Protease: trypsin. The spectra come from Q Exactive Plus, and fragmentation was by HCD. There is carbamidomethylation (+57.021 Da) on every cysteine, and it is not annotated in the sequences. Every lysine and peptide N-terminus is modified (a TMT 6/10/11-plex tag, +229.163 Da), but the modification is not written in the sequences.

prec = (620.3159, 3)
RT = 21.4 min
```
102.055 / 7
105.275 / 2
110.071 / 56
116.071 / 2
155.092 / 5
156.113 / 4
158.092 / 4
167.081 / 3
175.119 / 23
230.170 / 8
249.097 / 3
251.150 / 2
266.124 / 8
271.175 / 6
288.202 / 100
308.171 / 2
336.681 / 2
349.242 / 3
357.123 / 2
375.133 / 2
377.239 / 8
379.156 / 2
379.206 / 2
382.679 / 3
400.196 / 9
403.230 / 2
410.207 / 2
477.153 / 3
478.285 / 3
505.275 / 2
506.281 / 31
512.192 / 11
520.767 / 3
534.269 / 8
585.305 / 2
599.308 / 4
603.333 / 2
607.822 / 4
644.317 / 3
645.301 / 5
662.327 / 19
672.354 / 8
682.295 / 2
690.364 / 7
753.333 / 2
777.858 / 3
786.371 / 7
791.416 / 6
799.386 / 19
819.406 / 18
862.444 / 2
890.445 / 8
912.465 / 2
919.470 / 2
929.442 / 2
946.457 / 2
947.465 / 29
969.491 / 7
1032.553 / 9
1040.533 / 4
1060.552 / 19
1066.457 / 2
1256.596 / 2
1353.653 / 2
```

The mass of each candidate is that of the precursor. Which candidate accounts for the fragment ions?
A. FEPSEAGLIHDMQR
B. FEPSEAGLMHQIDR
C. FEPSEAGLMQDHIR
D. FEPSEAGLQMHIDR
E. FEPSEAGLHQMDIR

Select E (FEPSEAGLHQMDIR).

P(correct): 0.99
Explained peaks:
y(1): 175.119
y(2): 288.202
y(3): 403.230
y(4): 534.269
y(5): 662.327
y(6): 799.386
y(6)^2: 400.196
y(7): 912.465
y(8): 969.491
y(9): 1040.533
y(9)^2: 520.767
y(11): 1256.596
y(12): 1353.653
b(1): 377.239
b(2): 506.281
b(3): 603.333
b(4): 690.364
b(5): 819.406
b(6): 890.445
b(7): 947.465
b(8): 1060.552
b(9)^2: 599.308
b(12)^2: 786.371
y(1)-NH3: 158.092
y(2)-NH3: 271.175
y(5)-H2O: 644.317
y(5)-NH3: 645.301
b(4)-H2O: 672.354
b(12)-NH3^2: 777.858
a(1): 349.242
a(2): 478.285
a(5): 791.416
a(6): 862.444
a(7): 919.470
a(8): 1032.553
int. LH: 251.150
int. HQ: 266.124
int. GLH: 308.171
int. QMD: 375.133
int. LHQ: 379.206
int. HQMD: 512.192
imm E: 102.055
imm H: 110.071
intact tag: 230.170